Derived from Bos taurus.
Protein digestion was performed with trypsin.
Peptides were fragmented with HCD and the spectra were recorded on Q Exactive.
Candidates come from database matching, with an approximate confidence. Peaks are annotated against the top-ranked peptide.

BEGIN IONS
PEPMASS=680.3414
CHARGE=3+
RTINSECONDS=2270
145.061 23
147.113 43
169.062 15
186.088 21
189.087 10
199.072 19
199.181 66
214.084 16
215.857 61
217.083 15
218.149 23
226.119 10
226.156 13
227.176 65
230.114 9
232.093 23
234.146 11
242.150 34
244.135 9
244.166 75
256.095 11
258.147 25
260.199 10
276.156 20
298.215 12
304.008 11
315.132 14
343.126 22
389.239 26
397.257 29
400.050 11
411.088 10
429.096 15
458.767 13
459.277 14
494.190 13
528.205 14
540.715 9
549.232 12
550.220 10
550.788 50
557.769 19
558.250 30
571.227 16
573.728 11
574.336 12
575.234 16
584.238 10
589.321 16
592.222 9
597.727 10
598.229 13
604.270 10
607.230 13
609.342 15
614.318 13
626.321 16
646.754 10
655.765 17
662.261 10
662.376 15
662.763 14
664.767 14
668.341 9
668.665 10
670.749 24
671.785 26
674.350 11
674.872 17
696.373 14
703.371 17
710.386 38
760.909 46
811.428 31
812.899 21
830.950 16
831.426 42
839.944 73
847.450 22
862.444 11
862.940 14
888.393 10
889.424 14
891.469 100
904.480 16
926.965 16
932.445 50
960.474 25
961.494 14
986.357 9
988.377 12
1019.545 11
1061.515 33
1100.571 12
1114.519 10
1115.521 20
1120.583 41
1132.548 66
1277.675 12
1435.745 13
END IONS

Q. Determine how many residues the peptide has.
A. 20 residues.

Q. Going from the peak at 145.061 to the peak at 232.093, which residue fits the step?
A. Observed difference: 87.032. Matching residue: serine (S). Residue mass: 87.032.

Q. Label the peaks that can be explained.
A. 147.11: y_1, 244.17: y_2, 710.39: y_6, 847.45: y_7, 674.87: y_12²⁺, 760.91: y_14²⁺, 811.43: y_15²⁺, 839.94: y_16²⁺, 145.06: b_2, 232.09: b_3, 226.16: y_2-H2O, 831.43: y_16-NH3²⁺, 214.08: b_3-H2O, 343.13: b_4-H2O, 889.42: b_18-H2O²⁺

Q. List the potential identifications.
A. SGSEGTTASTSLIHHSEIPK, probability 99%

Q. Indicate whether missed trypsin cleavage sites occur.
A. Zero.

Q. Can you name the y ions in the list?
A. y1, y2, y6, y7, y12, y14, y15 and y16.